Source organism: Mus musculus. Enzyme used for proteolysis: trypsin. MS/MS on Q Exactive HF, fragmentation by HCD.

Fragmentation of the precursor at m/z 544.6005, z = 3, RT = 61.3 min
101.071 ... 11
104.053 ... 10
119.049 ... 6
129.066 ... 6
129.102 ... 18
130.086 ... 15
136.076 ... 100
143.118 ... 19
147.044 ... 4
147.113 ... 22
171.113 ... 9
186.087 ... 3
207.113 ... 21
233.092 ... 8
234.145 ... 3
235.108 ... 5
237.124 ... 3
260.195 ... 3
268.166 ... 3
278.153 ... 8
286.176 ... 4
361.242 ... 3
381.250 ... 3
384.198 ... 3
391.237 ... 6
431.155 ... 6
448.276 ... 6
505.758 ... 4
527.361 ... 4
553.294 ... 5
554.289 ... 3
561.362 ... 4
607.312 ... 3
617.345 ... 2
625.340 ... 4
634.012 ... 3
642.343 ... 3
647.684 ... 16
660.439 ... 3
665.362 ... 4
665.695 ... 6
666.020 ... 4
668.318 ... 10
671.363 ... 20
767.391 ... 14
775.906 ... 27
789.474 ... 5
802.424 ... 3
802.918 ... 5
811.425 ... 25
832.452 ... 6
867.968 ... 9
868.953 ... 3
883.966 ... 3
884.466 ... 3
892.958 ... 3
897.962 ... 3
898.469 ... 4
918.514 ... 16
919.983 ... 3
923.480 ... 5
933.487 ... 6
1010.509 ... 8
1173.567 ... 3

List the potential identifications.
AGQTTYSGVVDCFRK
Estimated confidence: 0.99
Not ruled out: none in contention

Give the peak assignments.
{"101.071": "a2", "129.066": "b2", "129.102": "y1-H2O", "130.086": "y1-NH3", "136.076": "imm. Y", "147.113": "y1", "384.198": "y6++", "505.758": "y9++", "553.294": "y4", "668.318": "y5", "767.391": "y6", "923.480": "y8", "1010.509": "y9", "1173.567": "y10"}

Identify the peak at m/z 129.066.
The ion b2 accounts for m/z 129.066: the first 2 residues (AG), charge 1+.

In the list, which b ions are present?
b2.